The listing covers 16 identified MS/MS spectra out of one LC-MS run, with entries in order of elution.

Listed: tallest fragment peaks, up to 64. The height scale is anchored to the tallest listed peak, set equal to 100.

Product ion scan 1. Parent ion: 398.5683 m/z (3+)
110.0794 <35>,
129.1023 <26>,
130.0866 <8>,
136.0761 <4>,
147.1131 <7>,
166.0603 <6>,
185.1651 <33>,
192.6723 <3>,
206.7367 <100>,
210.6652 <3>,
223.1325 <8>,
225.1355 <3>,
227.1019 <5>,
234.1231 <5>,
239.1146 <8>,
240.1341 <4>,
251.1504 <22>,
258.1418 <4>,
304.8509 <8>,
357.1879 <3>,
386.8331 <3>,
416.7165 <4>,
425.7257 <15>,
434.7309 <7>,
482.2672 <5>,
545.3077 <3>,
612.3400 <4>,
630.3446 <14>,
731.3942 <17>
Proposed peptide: IVIHTPEKEK (0.90)
Modified residues: none
Calculated mass: 1192.6816 Da
Matched intensity: 38%
Source protein: Regulator of amino acid metabolism, contains ACT domain protein (PFDSM3638_01350, A0A5C0XN61)
Residues: 162-171
Measured neutral mass: 1192.683 Da
Annotation:
110.0794 <35> unknown,
129.1023 <26> y1-H2O,
130.0866 <8> y1-NH3,
136.0761 <4> unknown,
147.1131 <7> y1,
166.0603 <6> unknown,
185.1651 <33> a2,
192.6723 <3> unknown,
206.7367 <100> unknown,
210.6652 <3> unknown,
223.1325 <8> unknown,
225.1355 <3> unknown,
227.1019 <5> unknown,
234.1231 <5> unknown,
239.1146 <8> unknown,
240.1341 <4> unknown,
251.1504 <22> unknown,
258.1418 <4> y2-H2O,
304.8509 <8> unknown,
357.1879 <3> unknown,
386.8331 <3> unknown,
416.7165 <4> unknown,
425.7257 <15> y7-H2O²⁺,
434.7309 <7> y7²⁺,
482.2672 <5> y8-H2O²⁺,
545.3077 <3> unknown,
612.3400 <4> y5-H2O,
630.3446 <14> y5,
731.3942 <17> y6

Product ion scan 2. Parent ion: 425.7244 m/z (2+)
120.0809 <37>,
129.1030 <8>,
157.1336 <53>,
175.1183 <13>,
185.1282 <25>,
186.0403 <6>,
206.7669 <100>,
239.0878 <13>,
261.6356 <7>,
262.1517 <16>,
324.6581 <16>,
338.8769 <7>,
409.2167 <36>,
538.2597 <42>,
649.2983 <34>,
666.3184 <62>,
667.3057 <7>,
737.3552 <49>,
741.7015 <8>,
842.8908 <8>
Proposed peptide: LAQEFSR (0.99)
Modified residues: none
Calculated mass: 849.4345 Da
Matched intensity: 70%
Source protein: 8-amino-7-ketopelargonate synthase (PFDSM3638_01260, A0A5C0XNH4)
Residues: 333-339
Measured neutral mass: 849.434 Da
Annotation:
120.0809 <37> immonium F,
129.1030 <8> unknown,
157.1336 <53> a2,
175.1183 <13> y1,
185.1282 <25> b2,
186.0403 <6> unknown,
206.7669 <100> unknown,
239.0878 <13> unknown,
261.6356 <7> unknown,
262.1517 <16> y2,
324.6581 <16> y5-H2O²⁺,
338.8769 <7> unknown,
409.2167 <36> y3,
538.2597 <42> y4,
649.2983 <34> y5-NH3,
666.3184 <62> y5,
667.3057 <7> unknown,
737.3552 <49> y6,
741.7015 <8> unknown,
842.8908 <8> unknown

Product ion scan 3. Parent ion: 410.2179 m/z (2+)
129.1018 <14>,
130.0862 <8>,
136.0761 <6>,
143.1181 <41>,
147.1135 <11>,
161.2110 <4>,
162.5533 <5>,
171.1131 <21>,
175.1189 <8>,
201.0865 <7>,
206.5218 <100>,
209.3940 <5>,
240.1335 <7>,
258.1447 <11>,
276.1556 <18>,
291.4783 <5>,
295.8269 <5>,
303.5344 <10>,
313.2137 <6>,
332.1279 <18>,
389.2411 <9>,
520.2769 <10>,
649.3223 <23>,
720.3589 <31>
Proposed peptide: VAEMLEK (0.99)
Modified residues: none
Calculated mass: 818.4208 Da
Matched intensity: 58%
Source protein: Solute-binding protein family 5 domain-containing protein (PF0190, Q8U499)
Residues: 275-281
Measured neutral mass: 818.421 Da
Annotation:
129.1018 <14> y1-H2O,
130.0862 <8> y1-NH3,
136.0761 <6> unknown,
143.1181 <41> a2,
147.1135 <11> y1,
161.2110 <4> unknown,
162.5533 <5> unknown,
171.1131 <21> b2,
175.1189 <8> unknown,
201.0865 <7> internal AE,
206.5218 <100> unknown,
209.3940 <5> unknown,
240.1335 <7> unknown,
258.1447 <11> y2-H2O,
276.1556 <18> y2,
291.4783 <5> unknown,
295.8269 <5> unknown,
303.5344 <10> unknown,
313.2137 <6> unknown,
332.1279 <18> internal AEM,
389.2411 <9> y3,
520.2769 <10> y4,
649.3223 <23> y5,
720.3589 <31> y6

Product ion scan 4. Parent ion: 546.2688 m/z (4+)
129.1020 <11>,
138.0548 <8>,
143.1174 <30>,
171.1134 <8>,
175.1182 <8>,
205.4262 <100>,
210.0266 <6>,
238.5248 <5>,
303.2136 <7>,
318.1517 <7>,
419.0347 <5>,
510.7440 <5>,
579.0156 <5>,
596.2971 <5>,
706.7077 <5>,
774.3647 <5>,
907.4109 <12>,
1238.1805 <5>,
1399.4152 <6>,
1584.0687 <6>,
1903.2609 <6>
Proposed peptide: AVM(ox)KDGGVAM(ox)IGIGESDSEKR (0.90)
Modified residues: oxidation on M3 and oxidation on M10
Calculated mass: 2181.0406 Da
Matched intensity: 32%
Source protein: Cell division protein FtsZ 1 (ftsZ1, Q8TZK3)
Residues: 245-265
Measured neutral mass: 2181.046 Da
Annotation:
129.1020 <11> unknown,
138.0548 <8> unknown,
143.1174 <30> a2,
171.1134 <8> b2,
175.1182 <8> y1,
205.4262 <100> unknown,
210.0266 <6> unknown,
238.5248 <5> unknown,
303.2136 <7> y2,
318.1517 <7> b3,
419.0347 <5> unknown,
510.7440 <5> y9²⁺,
579.0156 <5> unknown,
596.2971 <5> unknown,
706.7077 <5> unknown,
774.3647 <5> y15-NH3²⁺,
907.4109 <12> y8,
1238.1805 <5> unknown,
1399.4152 <6> unknown,
1584.0687 <6> unknown,
1903.2609 <6> unknown

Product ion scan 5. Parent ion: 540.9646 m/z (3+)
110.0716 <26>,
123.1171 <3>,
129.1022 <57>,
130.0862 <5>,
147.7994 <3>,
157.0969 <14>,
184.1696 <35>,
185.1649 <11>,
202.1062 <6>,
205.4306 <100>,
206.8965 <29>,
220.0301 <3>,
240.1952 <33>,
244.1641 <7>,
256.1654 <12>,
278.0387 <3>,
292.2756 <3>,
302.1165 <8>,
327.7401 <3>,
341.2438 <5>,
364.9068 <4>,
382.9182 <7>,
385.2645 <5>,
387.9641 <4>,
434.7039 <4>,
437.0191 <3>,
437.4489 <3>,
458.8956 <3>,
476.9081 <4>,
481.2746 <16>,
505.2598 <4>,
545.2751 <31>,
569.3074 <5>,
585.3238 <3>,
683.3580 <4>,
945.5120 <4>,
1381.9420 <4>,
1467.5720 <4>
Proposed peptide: GVVIDKEVVHPGM(ox)PK (0.90)
Modified residues: oxidation on M13
Calculated mass: 1619.8705 Da
Matched intensity: 40%
Source protein: Thermosome subunit (PFDSM3638_09940, A0A5C0XS07)
Residues: 218-232
Measured neutral mass: 1619.872 Da
Annotation:
110.0716 <26> immonium H,
123.1171 <3> unknown,
129.1022 <57> a2,
130.0862 <5> y1-NH3,
147.7994 <3> unknown,
157.0969 <14> b2,
184.1696 <35> unknown,
185.1649 <11> unknown,
202.1062 <6> unknown,
205.4306 <100> unknown,
206.8965 <29> unknown,
220.0301 <3> unknown,
240.1952 <33> unknown,
244.1641 <7> y2,
256.1654 <12> b3,
278.0387 <3> unknown,
292.2756 <3> unknown,
302.1165 <8> internal PGM(ox),
327.7401 <3> unknown,
341.2438 <5> unknown,
364.9068 <4> unknown,
382.9182 <7> unknown,
385.2645 <5> unknown,
387.9641 <4> unknown,
434.7039 <4> unknown,
437.0191 <3> unknown,
437.4489 <3> unknown,
458.8956 <3> unknown,
476.9081 <4> unknown,
481.2746 <16> y5-CH4SO,
505.2598 <4> y9²⁺,
545.2751 <31> y5,
569.3074 <5> y10²⁺,
585.3238 <3> unknown,
683.3580 <4> y12²⁺,
945.5120 <4> y9-CH4SO,
1381.9420 <4> unknown,
1467.5720 <4> unknown

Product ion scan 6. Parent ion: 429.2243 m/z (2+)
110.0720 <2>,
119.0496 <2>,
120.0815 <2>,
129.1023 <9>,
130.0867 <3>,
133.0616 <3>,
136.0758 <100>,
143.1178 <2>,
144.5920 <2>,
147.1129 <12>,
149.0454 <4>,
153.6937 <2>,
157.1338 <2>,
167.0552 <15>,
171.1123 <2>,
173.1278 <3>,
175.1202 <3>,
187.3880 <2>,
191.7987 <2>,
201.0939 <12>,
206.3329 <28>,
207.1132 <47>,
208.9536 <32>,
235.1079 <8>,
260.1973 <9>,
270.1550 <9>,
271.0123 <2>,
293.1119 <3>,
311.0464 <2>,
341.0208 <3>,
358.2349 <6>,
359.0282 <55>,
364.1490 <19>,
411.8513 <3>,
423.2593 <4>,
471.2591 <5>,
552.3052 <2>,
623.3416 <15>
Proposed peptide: AYAEYLK (0.99)
Modified residues: none
Calculated mass: 856.4331 Da
Matched intensity: 53%
Source protein: Probable glycine cleavage system H protein (gcvH, Q8U0U0)
Residues: 126-132
Measured neutral mass: 856.434 Da
Annotation:
110.0720 <2> unknown,
119.0496 <2> unknown,
120.0815 <2> unknown,
129.1023 <9> y1-H2O,
130.0867 <3> y1-NH3,
133.0616 <3> unknown,
136.0758 <100> immonium Y,
143.1178 <2> unknown,
144.5920 <2> unknown,
147.1129 <12> y1,
149.0454 <4> unknown,
153.6937 <2> unknown,
157.1338 <2> unknown,
167.0552 <15> unknown,
171.1123 <2> unknown,
173.1278 <3> unknown,
175.1202 <3> unknown,
187.3880 <2> unknown,
191.7987 <2> unknown,
201.0939 <12> unknown,
206.3329 <28> unknown,
207.1132 <47> a2,
208.9536 <32> unknown,
235.1079 <8> b2,
260.1973 <9> y2,
270.1550 <9> unknown,
271.0123 <2> unknown,
293.1119 <3> internal EY,
311.0464 <2> unknown,
341.0208 <3> unknown,
358.2349 <6> unknown,
359.0282 <55> unknown,
364.1490 <19> internal YAE,
411.8513 <3> unknown,
423.2593 <4> y3,
471.2591 <5> unknown,
552.3052 <2> y4,
623.3416 <15> y5

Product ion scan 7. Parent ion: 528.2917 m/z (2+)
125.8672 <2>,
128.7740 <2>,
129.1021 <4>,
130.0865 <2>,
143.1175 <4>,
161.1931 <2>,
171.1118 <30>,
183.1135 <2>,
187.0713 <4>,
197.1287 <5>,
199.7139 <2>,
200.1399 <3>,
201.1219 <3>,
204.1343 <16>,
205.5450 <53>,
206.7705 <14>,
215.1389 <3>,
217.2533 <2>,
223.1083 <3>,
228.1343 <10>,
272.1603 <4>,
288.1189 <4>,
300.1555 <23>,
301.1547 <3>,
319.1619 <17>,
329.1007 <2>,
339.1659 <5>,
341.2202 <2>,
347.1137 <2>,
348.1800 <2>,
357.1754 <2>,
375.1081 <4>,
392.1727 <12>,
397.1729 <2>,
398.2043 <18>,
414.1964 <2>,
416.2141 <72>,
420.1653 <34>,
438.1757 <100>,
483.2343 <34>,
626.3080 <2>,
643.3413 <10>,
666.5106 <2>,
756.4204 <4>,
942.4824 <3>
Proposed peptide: AVEIAGVGDPK (0.90)
Modified residues: none
Calculated mass: 1054.5659 Da
Matched intensity: 35%
Source protein: Uncharacterized protein (PFDSM3638_00690, A0A5C0XT21)
Residues: 153-163
Measured neutral mass: 1054.569 Da
Annotation:
125.8672 <2> unknown,
128.7740 <2> unknown,
129.1021 <4> y1-H2O,
130.0865 <2> y1-NH3,
143.1175 <4> a2,
161.1931 <2> unknown,
171.1118 <30> b2,
183.1135 <2> unknown,
187.0713 <4> unknown,
197.1287 <5> unknown,
199.7139 <2> unknown,
200.1399 <3> unknown,
201.1219 <3> unknown,
204.1343 <16> unknown,
205.5450 <53> unknown,
206.7705 <14> unknown,
215.1389 <3> unknown,
217.2533 <2> unknown,
223.1083 <3> unknown,
228.1343 <10> internal AGV,
272.1603 <4> a3,
288.1189 <4> unknown,
300.1555 <23> b3,
301.1547 <3> unknown,
319.1619 <17> unknown,
329.1007 <2> unknown,
339.1659 <5> unknown,
341.2202 <2> internal IAGV,
347.1137 <2> unknown,
348.1800 <2> unknown,
357.1754 <2> unknown,
375.1081 <4> unknown,
392.1727 <12> unknown,
397.1729 <2> unknown,
398.2043 <18> y4-H2O,
414.1964 <2> unknown,
416.2141 <72> y4,
420.1653 <34> unknown,
438.1757 <100> unknown,
483.2343 <34> unknown,
626.3080 <2> y7-NH3,
643.3413 <10> y7,
666.5106 <2> unknown,
756.4204 <4> y8,
942.4824 <3> unknown

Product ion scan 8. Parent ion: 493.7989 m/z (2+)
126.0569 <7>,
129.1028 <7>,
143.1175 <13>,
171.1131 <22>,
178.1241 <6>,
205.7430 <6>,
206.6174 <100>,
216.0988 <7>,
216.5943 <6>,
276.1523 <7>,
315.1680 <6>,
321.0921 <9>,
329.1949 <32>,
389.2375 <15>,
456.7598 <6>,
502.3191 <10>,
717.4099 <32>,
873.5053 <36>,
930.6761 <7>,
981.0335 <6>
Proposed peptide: IGVSQLIEK (0.99)
Modified residues: none
Calculated mass: 985.5808 Da
Matched intensity: 42%
Measured neutral mass: 985.583 Da
Annotation:
126.0569 <7> unknown,
129.1028 <7> y1-H2O,
143.1175 <13> a2,
171.1131 <22> b2,
178.1241 <6> unknown,
205.7430 <6> unknown,
206.6174 <100> unknown,
216.0988 <7> unknown,
216.5943 <6> unknown,
276.1523 <7> y2,
315.1680 <6> unknown,
321.0921 <9> unknown,
329.1949 <32> unknown,
389.2375 <15> y3,
456.7598 <6> unknown,
502.3191 <10> y4,
717.4099 <32> y6,
873.5053 <36> y8,
930.6761 <7> unknown,
981.0335 <6> unknown

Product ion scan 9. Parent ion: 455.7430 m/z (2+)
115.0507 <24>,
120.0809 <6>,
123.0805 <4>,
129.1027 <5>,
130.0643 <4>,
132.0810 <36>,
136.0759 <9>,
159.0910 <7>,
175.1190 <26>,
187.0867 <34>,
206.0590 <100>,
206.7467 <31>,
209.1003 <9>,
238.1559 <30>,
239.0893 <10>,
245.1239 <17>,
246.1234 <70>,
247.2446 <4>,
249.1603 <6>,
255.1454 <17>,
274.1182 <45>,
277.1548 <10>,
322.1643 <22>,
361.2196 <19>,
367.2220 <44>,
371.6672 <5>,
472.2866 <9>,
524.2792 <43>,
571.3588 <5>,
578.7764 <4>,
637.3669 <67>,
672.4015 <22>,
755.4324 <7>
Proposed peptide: SWLYVSR (0.98)
Modified residues: none
Calculated mass: 909.4709 Da
Matched intensity: 42%
Source protein: non-specific serine/threonine protein kinase (PFDSM3638_01835, A0A5C0XTL3)
Residues: 153-159
Measured neutral mass: 909.471 Da
Annotation:
115.0507 <24> unknown,
120.0809 <6> unknown,
123.0805 <4> unknown,
129.1027 <5> unknown,
130.0643 <4> unknown,
132.0810 <36> unknown,
136.0759 <9> immonium Y,
159.0910 <7> immonium W,
175.1190 <26> y1,
187.0867 <34> unknown,
206.0590 <100> unknown,
206.7467 <31> unknown,
209.1003 <9> unknown,
238.1559 <30> unknown,
239.0893 <10> unknown,
245.1239 <17> y2-NH3,
246.1234 <70> a2,
247.2446 <4> unknown,
249.1603 <6> internal LY-CO,
255.1454 <17> unknown,
274.1182 <45> b2,
277.1548 <10> internal LY,
322.1643 <22> unknown,
361.2196 <19> y3,
367.2220 <44> unknown,
371.6672 <5> unknown,
472.2866 <9> unknown,
524.2792 <43> y4,
571.3588 <5> unknown,
578.7764 <4> unknown,
637.3669 <67> y5,
672.4015 <22> unknown,
755.4324 <7> unknown

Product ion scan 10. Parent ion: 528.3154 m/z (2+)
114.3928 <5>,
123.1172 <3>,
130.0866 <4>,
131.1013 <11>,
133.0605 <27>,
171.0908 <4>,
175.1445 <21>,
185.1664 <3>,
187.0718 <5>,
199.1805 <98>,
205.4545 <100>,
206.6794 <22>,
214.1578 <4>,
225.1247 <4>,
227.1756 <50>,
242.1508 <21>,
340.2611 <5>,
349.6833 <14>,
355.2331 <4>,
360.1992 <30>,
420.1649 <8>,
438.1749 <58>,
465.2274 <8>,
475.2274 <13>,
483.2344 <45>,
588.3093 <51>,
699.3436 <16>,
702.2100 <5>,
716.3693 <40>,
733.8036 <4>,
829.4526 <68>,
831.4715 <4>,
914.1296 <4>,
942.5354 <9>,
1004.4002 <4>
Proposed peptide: ILLAVGEGQR (0.90)
Modified residues: none
Calculated mass: 1054.6135 Da
Matched intensity: 43%
Source protein: Glutamine amidotransferase type-2 domain-containing protein (PF0025, Q8U4Q4)
Residues: 4-13
Measured neutral mass: 1054.616 Da
Annotation:
114.3928 <5> unknown,
123.1172 <3> unknown,
130.0866 <4> unknown,
131.1013 <11> unknown,
133.0605 <27> unknown,
171.0908 <4> unknown,
175.1445 <21> unknown,
185.1664 <3> unknown,
187.0718 <5> internal GE,
199.1805 <98> a2,
205.4545 <100> unknown,
206.6794 <22> unknown,
214.1578 <4> unknown,
225.1247 <4> unknown,
227.1756 <50> b2,
242.1508 <21> unknown,
340.2611 <5> b3,
349.6833 <14> y7-H2O²⁺,
355.2331 <4> unknown,
360.1992 <30> y3,
420.1649 <8> unknown,
438.1749 <58> unknown,
465.2274 <8> unknown,
475.2274 <13> unknown,
483.2344 <45> unknown,
588.3093 <51> unknown,
699.3436 <16> y7-NH3,
702.2100 <5> unknown,
716.3693 <40> y7,
733.8036 <4> unknown,
829.4526 <68> y8,
831.4715 <4> unknown,
914.1296 <4> unknown,
942.5354 <9> y9,
1004.4002 <4> unknown

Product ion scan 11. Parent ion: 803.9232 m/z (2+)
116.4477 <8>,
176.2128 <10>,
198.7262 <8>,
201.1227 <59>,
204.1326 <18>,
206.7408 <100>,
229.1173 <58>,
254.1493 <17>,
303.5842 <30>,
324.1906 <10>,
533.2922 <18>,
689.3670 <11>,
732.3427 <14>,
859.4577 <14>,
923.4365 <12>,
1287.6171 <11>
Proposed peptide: EVIGTALSM(ox)GVTVEGK (0.90)
Modified residues: oxidation on M9
Calculated mass: 1605.8284 Da
Matched intensity: 48%
Source protein: Large ribosomal subunit protein uL11 (rpl11, Q8TZK0)
Residues: 125-140
Measured neutral mass: 1605.832 Da
Annotation:
116.4477 <8> unknown,
176.2128 <10> unknown,
198.7262 <8> unknown,
201.1227 <59> a2,
204.1326 <18> y2,
206.7408 <100> unknown,
229.1173 <58> b2,
254.1493 <17> unknown,
303.5842 <30> unknown,
324.1906 <10> b3-H2O,
533.2922 <18> y5,
689.3670 <11> unknown,
732.3427 <14> unknown,
859.4577 <14> y9-CH4SO,
923.4365 <12> y9,
1287.6171 <11> unknown

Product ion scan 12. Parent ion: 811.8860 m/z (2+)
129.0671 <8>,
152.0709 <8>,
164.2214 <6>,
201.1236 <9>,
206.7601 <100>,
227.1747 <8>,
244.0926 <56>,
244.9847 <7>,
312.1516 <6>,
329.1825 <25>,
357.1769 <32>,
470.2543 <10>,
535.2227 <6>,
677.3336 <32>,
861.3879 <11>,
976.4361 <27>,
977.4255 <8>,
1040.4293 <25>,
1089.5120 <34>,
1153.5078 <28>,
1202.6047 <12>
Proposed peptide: GADILLDDNM(ox)SSSLR (0.90)
Modified residues: oxidation on M10
Calculated mass: 1621.7618 Da
Matched intensity: 56%
Source protein: Uncharacterized protein (PF1391, Q8U138)
Residues: 108-122
Measured neutral mass: 1621.757 Da
Annotation:
129.0671 <8> b2,
152.0709 <8> unknown,
164.2214 <6> unknown,
201.1236 <9> unknown,
206.7601 <100> unknown,
227.1747 <8> unknown,
244.0926 <56> b3,
244.9847 <7> unknown,
312.1516 <6> unknown,
329.1825 <25> a4,
357.1769 <32> b4,
470.2543 <10> b5,
535.2227 <6> unknown,
677.3336 <32> unknown,
861.3879 <11> unknown,
976.4361 <27> y9-CH4SO,
977.4255 <8> unknown,
1040.4293 <25> y9,
1089.5120 <34> y10-CH4SO,
1153.5078 <28> y10,
1202.6047 <12> y11-CH4SO

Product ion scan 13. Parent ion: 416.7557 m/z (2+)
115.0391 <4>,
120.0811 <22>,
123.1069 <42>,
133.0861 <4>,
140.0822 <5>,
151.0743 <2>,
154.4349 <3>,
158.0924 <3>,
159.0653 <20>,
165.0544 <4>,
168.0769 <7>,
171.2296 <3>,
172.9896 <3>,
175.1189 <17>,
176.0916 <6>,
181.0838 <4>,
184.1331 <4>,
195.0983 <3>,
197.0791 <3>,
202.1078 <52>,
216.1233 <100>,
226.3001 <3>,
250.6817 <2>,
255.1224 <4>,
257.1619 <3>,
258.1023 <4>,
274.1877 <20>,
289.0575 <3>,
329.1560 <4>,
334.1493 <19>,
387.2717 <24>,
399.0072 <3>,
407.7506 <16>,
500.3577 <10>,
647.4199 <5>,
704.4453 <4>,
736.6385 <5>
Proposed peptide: QGFLIVR (0.99)
Modified residues: none
Calculated mass: 831.4967 Da
Matched intensity: 31%
Measured neutral mass: 831.497 Da
Annotation:
115.0391 <4> unknown,
120.0811 <22> immonium F,
123.1069 <42> unknown,
133.0861 <4> unknown,
140.0822 <5> unknown,
151.0743 <2> unknown,
154.4349 <3> unknown,
158.0924 <3> a2,
159.0653 <20> unknown,
165.0544 <4> unknown,
168.0769 <7> b2-H2O,
171.2296 <3> unknown,
172.9896 <3> unknown,
175.1189 <17> y1,
176.0916 <6> unknown,
181.0838 <4> unknown,
184.1331 <4> unknown,
195.0983 <3> unknown,
197.0791 <3> unknown,
202.1078 <52> unknown,
216.1233 <100> unknown,
226.3001 <3> unknown,
250.6817 <2> y4²⁺,
255.1224 <4> unknown,
257.1619 <3> y2-NH3,
258.1023 <4> unknown,
274.1877 <20> y2,
289.0575 <3> unknown,
329.1560 <4> unknown,
334.1493 <19> unknown,
387.2717 <24> y3,
399.0072 <3> unknown,
407.7506 <16> p-H2O²⁺,
500.3577 <10> y4,
647.4199 <5> y5,
704.4453 <4> y6,
736.6385 <5> unknown

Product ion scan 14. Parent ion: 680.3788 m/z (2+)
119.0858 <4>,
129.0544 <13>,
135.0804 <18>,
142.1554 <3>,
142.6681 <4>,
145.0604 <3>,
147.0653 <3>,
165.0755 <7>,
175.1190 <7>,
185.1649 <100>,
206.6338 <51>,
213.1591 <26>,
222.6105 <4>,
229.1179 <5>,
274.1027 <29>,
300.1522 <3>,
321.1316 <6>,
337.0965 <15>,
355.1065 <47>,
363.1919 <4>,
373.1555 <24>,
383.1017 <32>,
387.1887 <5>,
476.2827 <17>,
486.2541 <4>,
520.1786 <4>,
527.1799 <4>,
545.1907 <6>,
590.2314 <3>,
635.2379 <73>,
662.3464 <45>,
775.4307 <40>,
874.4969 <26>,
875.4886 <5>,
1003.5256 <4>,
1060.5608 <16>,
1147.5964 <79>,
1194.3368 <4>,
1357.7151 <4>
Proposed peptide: VISGEVLGEISTR (0.99)
Modified residues: none
Calculated mass: 1358.7405 Da
Matched intensity: 55%
Source protein: CRISPR system Cmr subunit Cmr2 (cmr2, Q8U1S6)
Residues: 607-619
Measured neutral mass: 1358.743 Da
Annotation:
119.0858 <4> unknown,
129.0544 <13> unknown,
135.0804 <18> unknown,
142.1554 <3> unknown,
142.6681 <4> unknown,
145.0604 <3> internal SG,
147.0653 <3> unknown,
165.0755 <7> unknown,
175.1190 <7> y1,
185.1649 <100> a2,
206.6338 <51> unknown,
213.1591 <26> b2,
222.6105 <4> unknown,
229.1179 <5> internal EV,
274.1027 <29> internal SGE,
300.1522 <3> internal LGE,
321.1316 <6> unknown,
337.0965 <15> unknown,
355.1065 <47> unknown,
363.1919 <4> y3,
373.1555 <24> unknown,
383.1017 <32> unknown,
387.1887 <5> internal ISGE,
476.2827 <17> y4,
486.2541 <4> b5,
520.1786 <4> unknown,
527.1799 <4> unknown,
545.1907 <6> unknown,
590.2314 <3> unknown,
635.2379 <73> unknown,
662.3464 <45> y6,
775.4307 <40> y7,
874.4969 <26> y8,
875.4886 <5> unknown,
1003.5256 <4> y9,
1060.5608 <16> y10,
1147.5964 <79> y11,
1194.3368 <4> unknown,
1357.7151 <4> unknown

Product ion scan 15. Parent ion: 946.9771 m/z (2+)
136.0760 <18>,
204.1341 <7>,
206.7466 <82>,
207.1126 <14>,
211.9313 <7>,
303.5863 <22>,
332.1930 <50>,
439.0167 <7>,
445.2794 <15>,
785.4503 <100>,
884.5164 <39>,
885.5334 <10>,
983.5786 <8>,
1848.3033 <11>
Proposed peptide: YANDGEM(ox)IVVPGSVLGAGK (0.90)
Modified residues: oxidation on M7
Calculated mass: 1891.9350 Da
Matched intensity: 64%
Source protein: Large ribosomal subunit protein eL18 (rpl18e, Q8U0E5)
Residues: 55-73
Measured neutral mass: 1891.940 Da
Annotation:
136.0760 <18> immonium Y,
204.1341 <7> y2,
206.7466 <82> unknown,
207.1126 <14> a2,
211.9313 <7> unknown,
303.5863 <22> unknown,
332.1930 <50> y4,
439.0167 <7> unknown,
445.2794 <15> y5,
785.4503 <100> y9,
884.5164 <39> y10,
885.5334 <10> unknown,
983.5786 <8> y11,
1848.3033 <11> unknown

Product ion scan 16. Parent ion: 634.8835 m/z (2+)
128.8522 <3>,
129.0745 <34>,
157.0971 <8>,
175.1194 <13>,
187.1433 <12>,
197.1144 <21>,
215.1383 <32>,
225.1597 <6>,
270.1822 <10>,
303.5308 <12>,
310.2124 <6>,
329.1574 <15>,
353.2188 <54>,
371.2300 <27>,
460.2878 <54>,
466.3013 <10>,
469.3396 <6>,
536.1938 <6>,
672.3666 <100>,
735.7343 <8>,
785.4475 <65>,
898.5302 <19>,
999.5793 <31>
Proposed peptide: GVITILPDATIR (0.99)
Modified residues: none
Calculated mass: 1267.7500 Da
Matched intensity: 79%
Source protein: Related to inosine monophosphate dehydrogenase (PF0321, Q8U3Y0)
Residues: 217-228
Measured neutral mass: 1267.752 Da
Annotation:
128.8522 <3> unknown,
129.0745 <34> unknown,
157.0971 <8> b2,
175.1194 <13> y1,
187.1433 <12> internal IT-CO,
197.1144 <21> unknown,
215.1383 <32> internal IT,
225.1597 <6> unknown,
270.1822 <10> b3,
303.5308 <12> unknown,
310.2124 <6> unknown,
329.1574 <15> unknown,
353.2188 <54> b4-H2O,
371.2300 <27> b4,
460.2878 <54> y4,
466.3013 <10> b5-H2O,
469.3396 <6> unknown,
536.1938 <6> unknown,
672.3666 <100> y6,
735.7343 <8> unknown,
785.4475 <65> y7,
898.5302 <19> y8,
999.5793 <31> y9

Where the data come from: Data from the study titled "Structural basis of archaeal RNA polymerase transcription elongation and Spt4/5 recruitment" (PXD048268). Species sampled: Pyrococcus furiosus. Sample details: strain: HisOnly; material: His-tag affinity eluate from cell lysate; genotype: plasmid expressing 6xHis-tag only; treatment: pulldown bait: His-tag only (control); time: 12 hours growth; medium: half-strength SME with yeast extract, peptone, pyruvate; setting: 95 °C, anaerobic. Digestion: trypsin. Which instrument? Q Exactive HF.